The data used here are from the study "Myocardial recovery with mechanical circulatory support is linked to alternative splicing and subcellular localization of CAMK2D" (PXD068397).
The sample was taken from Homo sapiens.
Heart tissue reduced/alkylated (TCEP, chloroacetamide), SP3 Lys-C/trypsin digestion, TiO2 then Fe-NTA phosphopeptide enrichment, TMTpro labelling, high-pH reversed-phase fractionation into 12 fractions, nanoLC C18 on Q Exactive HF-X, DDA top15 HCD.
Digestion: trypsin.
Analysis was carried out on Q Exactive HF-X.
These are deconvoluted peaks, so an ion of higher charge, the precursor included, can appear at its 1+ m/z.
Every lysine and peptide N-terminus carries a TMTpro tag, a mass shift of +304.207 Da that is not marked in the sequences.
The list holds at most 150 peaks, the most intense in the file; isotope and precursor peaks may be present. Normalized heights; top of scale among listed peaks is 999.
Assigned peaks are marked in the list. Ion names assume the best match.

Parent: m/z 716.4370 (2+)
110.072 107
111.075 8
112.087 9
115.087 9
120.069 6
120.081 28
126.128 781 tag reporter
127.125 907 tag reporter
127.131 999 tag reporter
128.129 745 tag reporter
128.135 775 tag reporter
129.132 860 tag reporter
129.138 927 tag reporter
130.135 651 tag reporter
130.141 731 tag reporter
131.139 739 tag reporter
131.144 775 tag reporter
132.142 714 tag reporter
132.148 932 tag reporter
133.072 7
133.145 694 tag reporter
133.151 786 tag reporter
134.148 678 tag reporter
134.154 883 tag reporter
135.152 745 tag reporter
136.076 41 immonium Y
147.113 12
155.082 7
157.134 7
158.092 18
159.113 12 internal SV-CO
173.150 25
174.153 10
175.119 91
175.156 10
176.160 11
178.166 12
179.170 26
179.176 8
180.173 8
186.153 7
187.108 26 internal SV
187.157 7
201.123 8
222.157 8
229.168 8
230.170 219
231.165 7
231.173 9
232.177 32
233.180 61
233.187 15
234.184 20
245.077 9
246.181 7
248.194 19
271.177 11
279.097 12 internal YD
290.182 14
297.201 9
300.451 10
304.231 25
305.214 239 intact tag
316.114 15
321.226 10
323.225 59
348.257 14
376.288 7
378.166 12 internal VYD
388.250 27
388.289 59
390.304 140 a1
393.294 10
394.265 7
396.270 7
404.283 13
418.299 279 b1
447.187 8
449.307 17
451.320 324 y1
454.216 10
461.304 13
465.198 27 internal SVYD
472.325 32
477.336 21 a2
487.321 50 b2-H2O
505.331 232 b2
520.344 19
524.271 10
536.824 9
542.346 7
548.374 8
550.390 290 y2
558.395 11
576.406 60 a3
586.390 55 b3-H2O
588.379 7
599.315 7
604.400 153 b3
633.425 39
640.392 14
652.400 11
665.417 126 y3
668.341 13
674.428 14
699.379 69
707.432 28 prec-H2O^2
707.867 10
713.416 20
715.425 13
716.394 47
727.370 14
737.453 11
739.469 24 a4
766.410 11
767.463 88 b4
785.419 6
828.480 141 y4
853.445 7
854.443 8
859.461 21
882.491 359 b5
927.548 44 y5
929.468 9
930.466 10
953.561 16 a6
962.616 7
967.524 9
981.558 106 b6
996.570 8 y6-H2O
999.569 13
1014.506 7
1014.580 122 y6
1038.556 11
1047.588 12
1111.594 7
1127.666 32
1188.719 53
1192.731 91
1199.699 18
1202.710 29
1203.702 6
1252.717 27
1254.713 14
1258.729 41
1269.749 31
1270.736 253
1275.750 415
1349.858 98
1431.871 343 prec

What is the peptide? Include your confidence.
LSVYDVK
Probability correct: 0.99
Could also be: nothing close

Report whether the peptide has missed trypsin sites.
Count: 0.

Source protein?
Inositol polyphosphate-4-phosphatase type I A (INPP4A, Q96PE3), residues 117 to 123.

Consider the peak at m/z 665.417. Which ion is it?
m/z: 665.417 | Ion: y3 | Description: the last 3 residues (DVK), charge 1+

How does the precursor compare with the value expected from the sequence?
Against the calculated m/z of 716.4388, the error is -2.5 ppm.